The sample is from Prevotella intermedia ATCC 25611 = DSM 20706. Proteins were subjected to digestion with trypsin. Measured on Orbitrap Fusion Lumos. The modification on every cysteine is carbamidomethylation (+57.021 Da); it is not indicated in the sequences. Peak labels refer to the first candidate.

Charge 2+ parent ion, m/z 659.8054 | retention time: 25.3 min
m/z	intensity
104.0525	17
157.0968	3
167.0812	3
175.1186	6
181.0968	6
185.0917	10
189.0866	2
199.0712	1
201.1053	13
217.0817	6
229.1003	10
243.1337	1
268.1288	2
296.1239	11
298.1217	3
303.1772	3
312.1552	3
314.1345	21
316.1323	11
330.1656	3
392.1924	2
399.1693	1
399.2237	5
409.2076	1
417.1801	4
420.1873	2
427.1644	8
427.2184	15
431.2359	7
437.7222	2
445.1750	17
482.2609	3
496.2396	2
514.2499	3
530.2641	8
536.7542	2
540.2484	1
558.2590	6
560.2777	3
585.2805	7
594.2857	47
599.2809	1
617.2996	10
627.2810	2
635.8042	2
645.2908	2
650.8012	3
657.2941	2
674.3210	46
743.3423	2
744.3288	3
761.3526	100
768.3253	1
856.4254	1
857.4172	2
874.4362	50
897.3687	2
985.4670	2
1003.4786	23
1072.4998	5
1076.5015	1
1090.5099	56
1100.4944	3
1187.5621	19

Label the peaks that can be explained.
  761.3526 y7
  1090.5099 y10
  874.4362 y8
  594.2857 y11^2
  674.3210 y6
  1003.4786 y9
  314.1345 internal PSE
  1187.5621 y11
  445.1750 b4
  104.0525 imm(M)
  427.2184 internal PSEL
  201.1053 a2
  296.1239 internal PSE-18
  316.1323 b3
  617.2996 y5
  229.1003 b2
  185.0917 internal PS
  427.1644 b4-18
  530.2641 a5
  585.2805 y11-18^2
  431.2359 y3
  558.2590 b5
  217.0817 internal SE
  175.1186 y1
  1072.4998 y10-18
  417.1801 a4
  298.1217 b3-18
  157.0968 internal PS-28
  514.2499 internal PSELS
  650.8012 precursor-18^2
  744.3288 y7-17
  330.1656 internal SEL
  312.1552 internal SEL-18
  303.1772 y2
  560.2777 y4
  167.0812 internal PS-18
  189.0866 internal SE-28
  743.3423 y7-18
  985.4670 y9-18
  536.7542 y10-18^2
  645.2908 b6
  627.2810 b6-18
  657.2941 y6-17
  857.4172 y8-17
  437.7222 y8^2
  856.4254 y8-18
  540.2484 b5-18
  243.1337 internal EL
  199.0712 internal SE-18

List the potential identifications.
MPSELSGGEQQR
Reliability: 99%

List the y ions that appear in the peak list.
y1, y2, y3, y4, y5, y6, y7, y8, y9, y10 and y11.

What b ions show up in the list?
b2, b3, b4, b5 and b6.

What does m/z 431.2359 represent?
Ion y3 is the peak at m/z 431.2359: the last 3 residues (QQR), charge 1+.

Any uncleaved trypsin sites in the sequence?
It has none.